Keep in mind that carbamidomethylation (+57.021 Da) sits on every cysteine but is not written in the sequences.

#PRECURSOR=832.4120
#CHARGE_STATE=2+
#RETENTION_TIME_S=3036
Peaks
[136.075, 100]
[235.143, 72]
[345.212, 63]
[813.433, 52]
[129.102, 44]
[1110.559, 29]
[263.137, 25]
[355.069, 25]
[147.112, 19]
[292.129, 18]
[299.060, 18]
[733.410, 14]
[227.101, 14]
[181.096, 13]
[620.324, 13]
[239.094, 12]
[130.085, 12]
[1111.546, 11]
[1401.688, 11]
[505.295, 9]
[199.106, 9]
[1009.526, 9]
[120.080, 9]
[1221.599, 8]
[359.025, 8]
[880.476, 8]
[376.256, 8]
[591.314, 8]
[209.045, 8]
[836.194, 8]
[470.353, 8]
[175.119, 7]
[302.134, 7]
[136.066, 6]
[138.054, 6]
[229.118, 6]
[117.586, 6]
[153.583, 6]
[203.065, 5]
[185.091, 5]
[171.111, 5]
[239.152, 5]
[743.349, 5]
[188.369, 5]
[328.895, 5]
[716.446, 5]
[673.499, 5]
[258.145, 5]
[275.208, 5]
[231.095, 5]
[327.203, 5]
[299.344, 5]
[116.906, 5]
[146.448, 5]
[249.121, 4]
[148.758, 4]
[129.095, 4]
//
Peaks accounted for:
120.08 → imm F
129.10 → y1-H2O
130.09 → y1-NH3
136.08 → imm Y
147.11 → y1
229.12 → internal LD
231.10 → internal TE
235.14 → a2
263.14 → b2
275.21 → y2
292.13 → internal YQ
376.26 → y3
505.30 → y4
620.32 → y5
733.41 → y6
880.48 → y7
1009.53 → y8
1110.56 → y9
1221.60 → y10-NH3
1401.69 → y11
Suggested sequence: YVYQTEFLDETKK
Assignment confidence: near certain
Modified residues: none; Monoisotopic mass: 1662.8141 Da; Mass error: -2.8 ppm; Bonds covered: 10 of 12; Species: Nitrospira moscoviensis; Neutral mass: 1662.809 Da; Residues whose order the peaks leave open: Y1-V2, Y3-Q4

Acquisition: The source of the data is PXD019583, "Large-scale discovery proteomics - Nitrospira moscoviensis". Taxon: Nitrospira moscoviensis. Recorded for this sample: run type: fraction series; strain: M-1; genome: NZ_CP011801.1; material: cells; medium: NOB mineral salts medium with nitrite; setting: membrane bioreactor, steady state; extract: soluble protein fraction, high pH reversed-phase fractionated; fraction: high pH fraction 3. Digestion: trypsin. Analysis was carried out on Q Exactive.